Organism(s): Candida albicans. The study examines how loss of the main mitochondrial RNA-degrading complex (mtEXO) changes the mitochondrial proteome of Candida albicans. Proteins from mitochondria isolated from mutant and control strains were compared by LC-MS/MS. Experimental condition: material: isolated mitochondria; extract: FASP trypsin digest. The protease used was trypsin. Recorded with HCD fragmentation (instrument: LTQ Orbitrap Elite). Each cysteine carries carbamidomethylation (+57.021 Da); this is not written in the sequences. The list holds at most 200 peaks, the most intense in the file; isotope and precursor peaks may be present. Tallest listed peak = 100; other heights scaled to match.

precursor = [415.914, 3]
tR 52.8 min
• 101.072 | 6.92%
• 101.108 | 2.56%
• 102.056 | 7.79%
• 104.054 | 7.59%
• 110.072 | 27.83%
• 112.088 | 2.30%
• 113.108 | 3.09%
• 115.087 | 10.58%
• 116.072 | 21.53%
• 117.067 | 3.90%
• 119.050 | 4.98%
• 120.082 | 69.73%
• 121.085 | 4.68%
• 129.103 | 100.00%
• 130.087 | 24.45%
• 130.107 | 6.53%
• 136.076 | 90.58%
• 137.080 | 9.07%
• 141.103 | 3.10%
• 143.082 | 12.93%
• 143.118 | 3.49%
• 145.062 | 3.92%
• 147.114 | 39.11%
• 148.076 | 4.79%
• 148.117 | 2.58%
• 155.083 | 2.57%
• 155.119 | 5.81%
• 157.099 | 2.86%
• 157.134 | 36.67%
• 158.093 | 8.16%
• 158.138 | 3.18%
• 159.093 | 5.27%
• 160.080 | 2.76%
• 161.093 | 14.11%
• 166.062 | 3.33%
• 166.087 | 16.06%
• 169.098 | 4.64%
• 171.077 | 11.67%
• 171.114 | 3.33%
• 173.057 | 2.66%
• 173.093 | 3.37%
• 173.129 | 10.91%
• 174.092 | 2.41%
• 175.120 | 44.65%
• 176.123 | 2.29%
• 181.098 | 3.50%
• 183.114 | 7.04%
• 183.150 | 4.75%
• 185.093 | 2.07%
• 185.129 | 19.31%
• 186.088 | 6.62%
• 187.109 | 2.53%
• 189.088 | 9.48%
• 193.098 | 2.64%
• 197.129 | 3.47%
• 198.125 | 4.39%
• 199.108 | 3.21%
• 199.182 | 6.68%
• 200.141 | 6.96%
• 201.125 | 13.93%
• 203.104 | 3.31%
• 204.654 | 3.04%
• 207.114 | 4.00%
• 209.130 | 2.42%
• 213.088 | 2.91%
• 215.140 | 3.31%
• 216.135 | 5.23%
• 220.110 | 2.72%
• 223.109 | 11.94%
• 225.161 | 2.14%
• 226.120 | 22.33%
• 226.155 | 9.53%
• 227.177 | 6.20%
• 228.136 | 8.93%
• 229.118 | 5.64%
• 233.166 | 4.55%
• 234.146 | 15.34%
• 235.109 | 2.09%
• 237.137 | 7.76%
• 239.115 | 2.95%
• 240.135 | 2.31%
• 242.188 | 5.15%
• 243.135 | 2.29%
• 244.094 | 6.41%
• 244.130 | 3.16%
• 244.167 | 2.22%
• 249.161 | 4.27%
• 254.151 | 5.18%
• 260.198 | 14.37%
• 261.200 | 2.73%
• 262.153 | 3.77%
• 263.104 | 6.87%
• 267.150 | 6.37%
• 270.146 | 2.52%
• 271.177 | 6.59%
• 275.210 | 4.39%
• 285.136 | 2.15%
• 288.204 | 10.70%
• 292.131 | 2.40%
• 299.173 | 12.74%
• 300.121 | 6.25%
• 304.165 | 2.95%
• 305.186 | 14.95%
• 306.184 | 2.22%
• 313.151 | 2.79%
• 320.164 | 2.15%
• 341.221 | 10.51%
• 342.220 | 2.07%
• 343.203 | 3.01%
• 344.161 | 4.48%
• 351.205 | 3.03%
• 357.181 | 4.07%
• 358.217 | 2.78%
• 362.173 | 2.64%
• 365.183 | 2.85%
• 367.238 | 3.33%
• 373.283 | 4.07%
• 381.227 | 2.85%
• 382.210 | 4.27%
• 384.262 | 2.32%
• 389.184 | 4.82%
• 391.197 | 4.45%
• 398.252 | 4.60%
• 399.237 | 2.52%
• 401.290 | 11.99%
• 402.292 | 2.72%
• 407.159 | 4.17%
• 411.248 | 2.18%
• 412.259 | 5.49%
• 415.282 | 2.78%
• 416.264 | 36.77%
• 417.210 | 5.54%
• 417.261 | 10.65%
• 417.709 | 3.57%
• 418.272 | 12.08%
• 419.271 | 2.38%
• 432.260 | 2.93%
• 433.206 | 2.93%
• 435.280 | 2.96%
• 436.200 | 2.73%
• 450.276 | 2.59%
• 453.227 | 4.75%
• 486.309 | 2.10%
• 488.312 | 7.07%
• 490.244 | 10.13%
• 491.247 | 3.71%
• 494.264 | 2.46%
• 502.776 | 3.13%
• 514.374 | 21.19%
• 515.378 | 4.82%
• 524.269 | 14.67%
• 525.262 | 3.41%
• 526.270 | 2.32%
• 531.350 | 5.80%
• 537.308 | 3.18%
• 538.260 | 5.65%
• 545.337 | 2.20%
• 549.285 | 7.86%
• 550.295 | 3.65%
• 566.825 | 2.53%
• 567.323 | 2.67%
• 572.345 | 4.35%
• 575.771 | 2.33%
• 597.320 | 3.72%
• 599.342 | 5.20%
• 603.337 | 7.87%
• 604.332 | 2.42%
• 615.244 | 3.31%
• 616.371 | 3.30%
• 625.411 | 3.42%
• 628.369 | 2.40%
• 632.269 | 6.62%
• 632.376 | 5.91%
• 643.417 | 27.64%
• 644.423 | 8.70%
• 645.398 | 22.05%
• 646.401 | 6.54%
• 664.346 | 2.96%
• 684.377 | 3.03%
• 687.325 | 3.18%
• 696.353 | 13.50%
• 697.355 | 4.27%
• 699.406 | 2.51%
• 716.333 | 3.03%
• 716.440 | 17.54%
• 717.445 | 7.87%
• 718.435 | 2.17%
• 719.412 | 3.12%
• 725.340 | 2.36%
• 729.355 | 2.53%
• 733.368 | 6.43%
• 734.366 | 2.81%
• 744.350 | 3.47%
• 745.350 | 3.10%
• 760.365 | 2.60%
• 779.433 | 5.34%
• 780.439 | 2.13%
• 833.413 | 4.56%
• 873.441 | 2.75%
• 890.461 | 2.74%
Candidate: LKPQYQDIIK - very high
Modifications: none
Chemical formula: C58H96N14O16
Calculated monoisotopic mass: 1244.7129 Da
Bond coverage: 8 of 9
Order not shown by the fragments: P3-Q4
Fragment annotation: y1 = 147.114, y2 = 260.198, y3 = 373.283, y4 = 488.312, y5 = 616.371, y6 = 779.433, y8^2 = 502.776, y9^2 = 566.825, b2 = 242.188, y1-H2O = 129.103, y1-NH3 = 130.087, y5-NH3 = 599.342, y7-NH3 = 890.461, y8-NH3^2 = 494.264, b2-NH3 = 225.161, b4-NH3 = 450.276, immonium Q = 101.072, immonium K = 101.108, immonium Y = 136.076, y1-H2O 13C = 130.107, immonium Y 13C = 137.080, y1 13C = 148.117, y2 13C = 261.200, y9^2 13C = 567.323, y6 13C = 780.439
Further peaks fit a co-eluting peptide: LANLLASK (2+, m/z 415.26): b2 = 185.129, y2 = 234.146, b3 = 299.173, y3 = 305.186, b4 = 412.259, y4 = 418.272, y5 = 531.350, y6 = 645.398